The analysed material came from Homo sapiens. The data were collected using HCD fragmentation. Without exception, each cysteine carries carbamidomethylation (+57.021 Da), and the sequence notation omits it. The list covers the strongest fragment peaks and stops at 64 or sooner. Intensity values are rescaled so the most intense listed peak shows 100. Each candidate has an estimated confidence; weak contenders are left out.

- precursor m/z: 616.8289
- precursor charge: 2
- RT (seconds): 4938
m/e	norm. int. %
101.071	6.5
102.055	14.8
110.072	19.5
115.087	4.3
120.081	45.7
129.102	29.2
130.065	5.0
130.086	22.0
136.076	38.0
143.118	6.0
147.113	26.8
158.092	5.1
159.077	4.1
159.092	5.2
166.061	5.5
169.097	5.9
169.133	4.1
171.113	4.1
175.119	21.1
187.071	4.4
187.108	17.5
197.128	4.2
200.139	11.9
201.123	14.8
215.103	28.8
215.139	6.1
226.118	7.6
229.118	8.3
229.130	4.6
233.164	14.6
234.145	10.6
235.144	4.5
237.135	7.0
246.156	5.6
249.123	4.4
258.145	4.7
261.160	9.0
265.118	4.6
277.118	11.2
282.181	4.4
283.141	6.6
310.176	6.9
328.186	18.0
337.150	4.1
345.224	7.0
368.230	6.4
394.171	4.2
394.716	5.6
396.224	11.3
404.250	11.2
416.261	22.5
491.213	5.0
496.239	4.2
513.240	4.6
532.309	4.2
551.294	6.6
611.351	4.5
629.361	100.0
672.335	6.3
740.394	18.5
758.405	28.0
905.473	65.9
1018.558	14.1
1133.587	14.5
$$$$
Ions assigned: 147.11 = y1 | 234.15 = y2 | 404.25 = y4 | 532.31 = y5 | 629.36 = y6 | 758.41 = y7 | 905.47 = y8 | 1018.56 = y9 | 1133.59 = y10 | 215.10 = b2 | 328.19 = b3 | 129.10 = y1-H2O | 130.09 = y1-NH3 | 258.15 = y5-NH3++ | 611.35 = y6-H2O | 740.39 = y7-H2O | 310.18 = b3-H2O | 187.11 = a2 | 143.12 = int GI-CO | 171.11 = int GI | 201.12 = int IS | 226.12 = int PQ | 229.12 = int DI | 233.16 = int IF-CO | 249.12 = int FE-CO | 261.16 = int IF | 277.12 = int FE | 283.14 = int PQG | 396.22 = int PQGI | 101.07 = imm. Q | 102.06 = imm. E | 120.08 = imm. F
Sequences that fit:
- VDIFEPQGISK (99%)
Molecular formula: C56H89N13O18 | Calculated monoisotopic mass: 1231.6449 Da | Matched intensity: 70% | Cleavages seen: 9 of 10 | Species: Homo sapiens